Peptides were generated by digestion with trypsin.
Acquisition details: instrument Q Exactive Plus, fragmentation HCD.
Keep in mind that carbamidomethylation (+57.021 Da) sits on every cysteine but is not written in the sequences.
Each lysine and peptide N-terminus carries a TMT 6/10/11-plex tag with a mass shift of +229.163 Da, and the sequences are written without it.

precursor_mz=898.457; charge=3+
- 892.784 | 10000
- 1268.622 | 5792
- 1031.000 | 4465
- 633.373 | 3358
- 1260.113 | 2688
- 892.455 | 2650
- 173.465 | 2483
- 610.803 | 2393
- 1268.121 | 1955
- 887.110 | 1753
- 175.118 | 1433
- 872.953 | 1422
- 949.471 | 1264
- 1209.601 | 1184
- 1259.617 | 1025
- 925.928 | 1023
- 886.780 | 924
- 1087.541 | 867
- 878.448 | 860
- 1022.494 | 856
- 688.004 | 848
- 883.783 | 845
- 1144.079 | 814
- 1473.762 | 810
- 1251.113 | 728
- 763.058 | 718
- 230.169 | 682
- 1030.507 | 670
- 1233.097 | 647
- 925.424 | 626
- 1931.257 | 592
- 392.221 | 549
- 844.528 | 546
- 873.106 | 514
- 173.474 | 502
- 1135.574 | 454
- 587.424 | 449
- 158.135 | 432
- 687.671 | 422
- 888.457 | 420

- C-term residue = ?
  R, arginine.

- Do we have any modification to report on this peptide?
  Nope.

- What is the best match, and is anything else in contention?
  KQEQGQNSDRDSNDILMTR
Conf.: 99%
Lower-ranked matches: none in contention

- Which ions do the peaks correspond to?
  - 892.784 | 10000 precursor-NH3^3
- 1268.622 | 5792 n/a
- 1031.000 | 4465 b(14)^2
- 633.373 | 3358 y(5)
- 1260.113 | 2688 b(18)^2
- 892.455 | 2650 precursor-H2O^3
- 173.465 | 2483 n/a
- 610.803 | 2393 y(10)^2
- 1268.121 | 1955 n/a
- 887.110 | 1753 n/a
- 175.118 | 1433 y(1)
- 872.953 | 1422 b(11)^2
- 949.471 | 1264 y(8)
- 1209.601 | 1184 b(17)^2
- 1259.617 | 1025 n/a
- 925.928 | 1023 y(16)^2 isotope
- 886.780 | 924 n/a
- 1087.541 | 867 b(15)^2
- 878.448 | 860 n/a
- 1022.494 | 856 b(14)-NH3^2
- 688.004 | 848 n/a
- 883.783 | 845 n/a
- 1144.079 | 814 b(16)^2
- 1473.762 | 810 b(9)
- 1251.113 | 728 b(18)-H2O^2
- 763.058 | 718 n/a
- 230.169 | 682 tag ion
- 1030.507 | 670 n/a
- 1233.097 | 647 n/a
- 925.424 | 626 y(16)^2
- 1931.257 | 592 n/a
- 392.221 | 549 n/a
- 844.528 | 546 b(3)
- 873.106 | 514 n/a
- 173.474 | 502 n/a
- 1135.574 | 454 b(16)-NH3^2
- 587.424 | 449 b(1)
- 158.135 | 432 n/a
- 687.671 | 422 n/a
- 888.457 | 420 n/a

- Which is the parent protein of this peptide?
  pyridoxal kinase (CTHT_0061020, G0SF71, Chaetomium thermophilum), residues 261 to 279.

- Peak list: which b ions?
  b1, b3, b9, b11, b14, b15, b16, b17 and b18.

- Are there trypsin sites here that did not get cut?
  missed=2; after K1 and R10.